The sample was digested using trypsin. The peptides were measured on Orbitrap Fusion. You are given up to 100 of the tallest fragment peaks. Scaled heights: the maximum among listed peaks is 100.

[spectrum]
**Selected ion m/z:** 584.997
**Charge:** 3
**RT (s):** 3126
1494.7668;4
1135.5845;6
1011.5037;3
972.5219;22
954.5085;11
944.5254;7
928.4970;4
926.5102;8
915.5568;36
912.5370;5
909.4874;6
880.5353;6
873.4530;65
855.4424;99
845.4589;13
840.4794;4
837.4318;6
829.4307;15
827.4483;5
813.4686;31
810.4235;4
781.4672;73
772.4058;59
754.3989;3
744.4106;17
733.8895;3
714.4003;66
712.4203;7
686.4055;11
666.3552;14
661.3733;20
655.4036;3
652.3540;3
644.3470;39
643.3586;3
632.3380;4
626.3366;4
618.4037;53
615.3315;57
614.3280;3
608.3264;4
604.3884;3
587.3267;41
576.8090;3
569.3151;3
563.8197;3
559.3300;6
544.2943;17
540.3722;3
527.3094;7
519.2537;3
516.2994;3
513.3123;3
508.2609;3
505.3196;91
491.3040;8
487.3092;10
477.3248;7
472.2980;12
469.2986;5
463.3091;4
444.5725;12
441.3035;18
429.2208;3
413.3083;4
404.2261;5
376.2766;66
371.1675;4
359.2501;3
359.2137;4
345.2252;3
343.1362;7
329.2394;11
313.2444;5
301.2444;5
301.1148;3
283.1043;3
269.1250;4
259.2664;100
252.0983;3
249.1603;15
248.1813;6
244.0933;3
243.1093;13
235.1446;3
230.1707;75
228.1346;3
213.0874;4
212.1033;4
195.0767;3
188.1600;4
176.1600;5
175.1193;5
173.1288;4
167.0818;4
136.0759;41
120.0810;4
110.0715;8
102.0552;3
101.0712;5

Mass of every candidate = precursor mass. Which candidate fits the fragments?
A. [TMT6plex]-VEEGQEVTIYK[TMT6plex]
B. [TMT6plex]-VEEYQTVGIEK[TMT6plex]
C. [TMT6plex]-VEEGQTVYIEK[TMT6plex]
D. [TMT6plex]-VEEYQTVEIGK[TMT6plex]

[TMT6plex]-VEEGQTVYIEK[TMT6plex], candidate C. Matched b and y ion counts: 6 for A, 6 for B, 12 for C and 3 for D.

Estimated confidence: almost certain, 99%
Identified fragments: 376.2766: y1; 505.3196: y2; 618.4037: y3; 781.4672: y4; 880.5353: y5; 329.2394: b1; 587.3267: b3; 644.3470: b4; 772.4058: b5; 873.4530: b6; 972.5219: b7; 1135.5845: b8; 359.2501: y1-17; 487.3092: y2-18; 569.3151: b3-18; 626.3366: b4-18; 754.3989: b5-18; 855.4424: b6-18; 954.5085: b7-18; 301.2444: a1; 559.3300: a3; 744.4106: a5; 845.4589: a6; 944.5254: a7; 101.0712: immonium Q; 102.0552: immonium E; 136.0759: immonium Y; 230.1707: cleaved tag